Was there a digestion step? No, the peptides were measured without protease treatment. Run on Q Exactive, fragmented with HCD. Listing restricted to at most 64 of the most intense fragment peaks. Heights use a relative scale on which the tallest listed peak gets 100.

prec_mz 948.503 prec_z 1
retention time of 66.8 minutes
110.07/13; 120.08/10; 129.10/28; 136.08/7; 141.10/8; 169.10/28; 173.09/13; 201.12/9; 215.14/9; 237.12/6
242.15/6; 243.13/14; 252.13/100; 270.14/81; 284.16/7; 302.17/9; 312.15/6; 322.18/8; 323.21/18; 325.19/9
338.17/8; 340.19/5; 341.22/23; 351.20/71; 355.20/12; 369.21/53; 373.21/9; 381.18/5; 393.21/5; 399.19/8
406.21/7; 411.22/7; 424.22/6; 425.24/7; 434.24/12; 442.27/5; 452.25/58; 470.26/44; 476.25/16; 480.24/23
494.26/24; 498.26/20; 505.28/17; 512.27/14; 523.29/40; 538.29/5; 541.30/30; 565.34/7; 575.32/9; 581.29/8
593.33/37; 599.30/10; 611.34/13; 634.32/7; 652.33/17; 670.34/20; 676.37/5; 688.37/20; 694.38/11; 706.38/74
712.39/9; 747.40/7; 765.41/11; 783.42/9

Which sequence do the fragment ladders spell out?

In neutral form, the 1+ precursor at m/z 948.503 has a mass of 947.496 Da.

In the y series, reading runs from the C-terminus and begins at water plus a proton (19.018):
y2 237.12: +218.10 = a gap that may be A + F (this step gives no order)
y3 338.17: +101.05 = T
y5 538.29: +200.12 = a gap that may be L/I + S, or T + V (this step gives no order)
y7 706.38: +168.09 = a gap that may be A + P (this step gives no order)
MH+ - last y ion: 242.12 = a gap that may be E + L/I, or K + N (this step gives no order)

The b ladder begins at 1.007 (a proton) and is read from the N-terminus:
b2 243.13: +242.12 = a gap that may be E + L/I, or K + N (this step gives no order)
b3 340.19: +97.06 = P
b4 411.22: +71.03 = A
b5 512.27: +101.05 = T
b6 611.34: +99.07 = V
b7 712.39: +101.05 = T
b8 783.42: +71.03 = A
MH+ less water exceeds the last b ion by 147.07, corresponding to F

Partial sequence: <242.12>PATVTAF.

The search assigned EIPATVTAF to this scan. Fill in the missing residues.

EI accounts for the 242.12 gap (calc. 242.127).
Peptide mass: 947.496 Da (calculated).

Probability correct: 99%
Matched peaks: [(120.08, "imm(F)"), (215.14, "a2"), (237.12, "y2"), (243.13, "b2"), (252.13, "int. PAT-H2O"), (270.14, "int. PAT"), (284.16, "int. TVT-H2O"), (302.17, "int. TVT"), (338.17, "y3"), (340.19, "b3"), (369.21, "int. PATV"), (373.21, "int. ATVT"), (393.21, "b4-H2O"), (411.22, "b4"), (470.26, "int. PATVT"), (494.26, "b5-H2O"), (512.27, "b5"), (538.29, "y5"), (541.30, "int. PATVTA"), (593.33, "b6-H2O"), (611.34, "b6"), (688.37, "y7-H2O"), (694.38, "b7-H2O"), (706.38, "y7"), (712.39, "b7"), (765.41, "b8-H2O"), (783.42, "b8")]